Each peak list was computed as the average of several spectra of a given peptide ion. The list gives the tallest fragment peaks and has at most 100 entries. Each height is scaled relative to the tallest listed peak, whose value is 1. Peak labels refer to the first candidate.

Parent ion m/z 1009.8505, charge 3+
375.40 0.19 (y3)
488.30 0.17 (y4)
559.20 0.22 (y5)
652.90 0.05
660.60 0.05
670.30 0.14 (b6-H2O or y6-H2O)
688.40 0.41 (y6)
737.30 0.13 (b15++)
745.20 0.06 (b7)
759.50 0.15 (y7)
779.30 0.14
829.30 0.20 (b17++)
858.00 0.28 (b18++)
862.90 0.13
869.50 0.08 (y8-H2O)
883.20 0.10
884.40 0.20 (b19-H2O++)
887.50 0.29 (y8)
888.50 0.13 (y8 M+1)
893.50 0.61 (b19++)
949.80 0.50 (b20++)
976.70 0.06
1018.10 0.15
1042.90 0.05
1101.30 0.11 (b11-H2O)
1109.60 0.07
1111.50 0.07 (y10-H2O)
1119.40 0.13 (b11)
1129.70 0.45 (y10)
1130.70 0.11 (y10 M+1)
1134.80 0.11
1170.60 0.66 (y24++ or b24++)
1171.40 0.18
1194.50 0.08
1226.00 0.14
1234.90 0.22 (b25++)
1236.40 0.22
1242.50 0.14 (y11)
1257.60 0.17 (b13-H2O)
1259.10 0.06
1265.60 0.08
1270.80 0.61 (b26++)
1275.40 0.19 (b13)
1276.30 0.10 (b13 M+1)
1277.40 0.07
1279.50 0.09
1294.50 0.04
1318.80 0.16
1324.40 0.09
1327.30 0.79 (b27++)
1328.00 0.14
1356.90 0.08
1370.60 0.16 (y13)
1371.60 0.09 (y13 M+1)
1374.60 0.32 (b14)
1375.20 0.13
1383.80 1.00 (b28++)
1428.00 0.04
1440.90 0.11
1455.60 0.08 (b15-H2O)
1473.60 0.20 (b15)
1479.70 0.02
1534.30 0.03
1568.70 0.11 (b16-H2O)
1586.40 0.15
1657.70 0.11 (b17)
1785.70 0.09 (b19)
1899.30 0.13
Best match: SQDDEIGDGTTGVVVLAGALLEQAEALIDK
Reliability: 99%
Mods: none | From protein: T-complex protein 1 subunit epsilon (cct5, Q9UTM4) | Position in protein: 99-128 | Taxon: Schizosaccharomyces pombe

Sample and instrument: The specimen is from Schizosaccharomyces pombe. Precursor fragmentation: CID. Low-resolution MS/MS; allow 0.5 m/z on fragment masses.